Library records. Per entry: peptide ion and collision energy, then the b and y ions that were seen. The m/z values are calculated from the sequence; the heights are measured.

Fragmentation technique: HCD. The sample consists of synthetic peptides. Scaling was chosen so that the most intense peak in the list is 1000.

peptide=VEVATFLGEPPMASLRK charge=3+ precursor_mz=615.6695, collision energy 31
147.113		30 y1
229.118		810 b2
328.187		160 b3
399.224		50 b4
401.734		110 y7(2+)
416.298		20 y3
450.260		1000 y8(2+)
500.271		30 b5
503.330		40 y4
543.292		110 y10(2+)
574.367		70 y5
599.834		120 y11(2+)
647.340		40 b6
673.368		130 y12(2+)
705.408		50 y6
723.892		130 y13(2+)
759.411		150 y14(2+)
760.424		70 b7
802.460		230 y7
808.945		150 y15(2+)
873.466		30 y16(2+)
899.513		840 y8
1028.556		60 y9
1085.577		290 y10
1198.661		80 y11
1345.730		20 y12

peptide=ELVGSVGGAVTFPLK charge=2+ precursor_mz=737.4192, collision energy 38
147.113		160 y1
243.134		680 b2
260.197		100 y2
342.202		40 b3
357.250		1000 y3
399.224		20 b4
486.256		10 b5
504.318		260 y4
605.366		160 y5
704.434		60 y6
775.471		20 y7
832.493		60 y8
889.514		270 y9
988.583		50 y10
1075.615		30 y11
1132.636		110 y12
1231.704		30 y13

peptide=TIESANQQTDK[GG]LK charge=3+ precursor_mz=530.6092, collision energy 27
147.113		260 y1
215.139		840 b2
260.197		210 y2
344.182		120 b3
359.708		40 y5(2+)
423.738		20 y6(2+)
431.214		60 b4
487.767		70 y7(2+)
502.251		80 b5
502.335		210 y3
544.788		150 y8(2+)
580.307		160 y9(2+)
616.294		90 b6
617.362		400 y4
623.823		240 y10(2+)
688.344		820 y11(2+)
718.409		1000 y5
744.352		50 b7
744.886		60 y12(2+)
846.468		370 y6
872.411		10 b8
974.527		110 y7
1088.569		80 y8
1159.607		30 y9

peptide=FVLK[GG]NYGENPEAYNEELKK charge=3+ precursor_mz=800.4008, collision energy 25
147.113		250 y1
247.144		910 b2
275.208		90 y2
360.228		170 b3
388.292		110 y3
497.764		90 y8(2+)
602.366		190 b4
610.812		820 y10(2+)
667.833		210 y11(2+)
716.409		80 b5
760.420		290 y6
760.865		140 y13(2+)
820.391		140 b13(2+)
842.397		200 y14(2+)
879.472		150 b6
899.418		850 y15(2+)
923.483		390 y7
994.520		580 y8
1020.487		810 y16(2+)
1065.536		210 b8
1077.029		1000 y17(2+)
1123.563		190 y9
1179.579		290 b9
1220.616		680 y10

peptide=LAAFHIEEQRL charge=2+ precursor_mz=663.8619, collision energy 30
185.128		1000 b2
256.166		460 b3
403.234		810 b4
416.262		190 y3
462.749		770 y7(2+)
536.283		370 y8(2+)
540.293		380 b5
545.304		220 y4
571.801		640 y9(2+)
598.315		170 b10(2+)
607.320		570 y10(2+)
653.377		200 b6
674.347		630 y5
782.420		80 b7
787.431		760 y6
911.462		70 b8
924.490		680 y7
1039.521		60 b9
1071.558		150 y8

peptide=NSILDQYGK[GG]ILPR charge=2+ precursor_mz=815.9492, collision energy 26
175.119		100 y1
202.082		290 b2
272.172		1000 y2
315.166		910 b3
385.256		490 y3
428.250		240 b4
498.340		240 y4
543.277		100 b5
602.328		170 y9(2+)
658.870		280 y10(2+)
671.336		130 b6
715.412		230 y11(2+)
740.478		130 y5
758.928		270 y12(2+)
797.499		790 y6
834.399		160 b7
960.562		540 y7
1088.621		420 y8
1133.559		100 b9
1203.648		940 y9
1246.643		80 b10
1316.732		720 y10
1359.727		230 b11